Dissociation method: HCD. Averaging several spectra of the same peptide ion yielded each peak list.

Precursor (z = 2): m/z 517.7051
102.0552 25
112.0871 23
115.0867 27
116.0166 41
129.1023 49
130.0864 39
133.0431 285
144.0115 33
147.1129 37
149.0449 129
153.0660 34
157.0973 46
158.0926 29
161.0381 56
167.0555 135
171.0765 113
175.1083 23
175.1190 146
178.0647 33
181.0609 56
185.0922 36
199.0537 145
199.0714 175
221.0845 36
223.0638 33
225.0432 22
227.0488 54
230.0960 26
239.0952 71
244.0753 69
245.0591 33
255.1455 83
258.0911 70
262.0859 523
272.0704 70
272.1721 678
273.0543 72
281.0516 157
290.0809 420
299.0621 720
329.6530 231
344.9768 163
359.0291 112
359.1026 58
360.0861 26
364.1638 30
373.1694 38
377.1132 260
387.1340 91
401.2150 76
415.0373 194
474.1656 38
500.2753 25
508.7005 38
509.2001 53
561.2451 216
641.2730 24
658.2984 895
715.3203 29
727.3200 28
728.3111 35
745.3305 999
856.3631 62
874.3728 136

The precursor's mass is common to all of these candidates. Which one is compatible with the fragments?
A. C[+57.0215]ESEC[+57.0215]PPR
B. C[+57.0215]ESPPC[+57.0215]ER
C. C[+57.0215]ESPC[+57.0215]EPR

The answer is C. Per candidate, the matched b and y ions number 9 for A, 10 for B and 12 for C.

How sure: very strong
Annotation: 102.06 [imm(E)]; 112.09 [imm(R-NH3)]; 133.04 [a1]; 157.10 [int SP-CO]; 158.09 [y1-NH3]; 175.12 [y1]; 185.09 [int SP]; 230.10 [int PC[+57.0215]-CO]; 255.15 [y2-NH3]; 258.09 [int PC[+57.0215]]; 262.09 [a2]; 272.07 [b2-H2O]; 272.17 [y2]; 290.08 [b2]; 329.65 [y5++]; 359.10 [b3-H2O]; 364.16 [y6-H2O++]; 373.17 [y6++]; 377.11 [b3]; 387.13 [int PC[+57.0215]E]; 401.22 [y3]; 474.17 [b4]; 508.70 [prec-H2O++]; 561.25 [y4]; 641.27 [y5-NH3]; 658.30 [y5]; 727.32 [y6-H2O]; 728.31 [y6-NH3]; 745.33 [y6]; 856.36 [y7-H2O]; 874.37 [y7]